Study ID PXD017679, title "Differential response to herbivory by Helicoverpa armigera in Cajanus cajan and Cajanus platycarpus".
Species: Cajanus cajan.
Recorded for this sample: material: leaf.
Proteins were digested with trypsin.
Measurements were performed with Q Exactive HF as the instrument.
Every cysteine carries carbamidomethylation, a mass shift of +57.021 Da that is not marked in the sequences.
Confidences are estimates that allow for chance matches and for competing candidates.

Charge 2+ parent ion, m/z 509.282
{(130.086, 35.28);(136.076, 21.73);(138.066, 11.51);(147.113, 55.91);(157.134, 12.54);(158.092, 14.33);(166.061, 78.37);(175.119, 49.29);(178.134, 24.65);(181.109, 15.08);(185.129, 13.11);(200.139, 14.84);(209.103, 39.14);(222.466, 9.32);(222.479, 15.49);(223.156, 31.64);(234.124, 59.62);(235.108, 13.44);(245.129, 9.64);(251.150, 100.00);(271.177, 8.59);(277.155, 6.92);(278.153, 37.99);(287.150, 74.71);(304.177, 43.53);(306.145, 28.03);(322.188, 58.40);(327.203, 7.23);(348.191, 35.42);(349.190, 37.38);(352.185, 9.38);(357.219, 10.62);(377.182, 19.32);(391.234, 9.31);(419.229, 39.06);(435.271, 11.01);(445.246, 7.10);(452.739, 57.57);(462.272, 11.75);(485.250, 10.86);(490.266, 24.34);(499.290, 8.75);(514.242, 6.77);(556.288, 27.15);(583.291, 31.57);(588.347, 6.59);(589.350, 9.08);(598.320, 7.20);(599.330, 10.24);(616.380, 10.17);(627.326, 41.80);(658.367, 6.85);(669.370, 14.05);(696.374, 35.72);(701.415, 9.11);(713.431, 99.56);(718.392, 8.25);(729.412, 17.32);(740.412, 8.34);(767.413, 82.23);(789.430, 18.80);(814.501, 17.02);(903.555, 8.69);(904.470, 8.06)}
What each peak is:
147.11: y1 +K
278.15: y2 +M
349.19: y3 +A
583.29: y5 +YA
696.37: y6 +I
767.41: y7 +A
904.47: y8 +H
452.74: y8 2+
251.15: b2 +IH
322.19: b3 +A
435.27: b4 +I
669.37: b6 +YA
740.41: b7 +A
130.09: y1-NH3
304.18: b3-H2O
223.16: a2
157.13: int AI-CO
181.11: int HA-CO
185.13: int AI
209.10: int HA
235.11: int YA
277.16: int IY
306.15: int YAA
348.19: int AIY
419.23: int AIYA
485.25: int HAIY
136.08: imm. Y
Peptide matches:
1. IHAIYAAMK	99%
Formula: C47H76N12O11S
Bonds covered: 7 of 8
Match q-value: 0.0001
Source protein: Carbamoyl-phosphate synthase large chain (KK1_014037, A0A151SV23)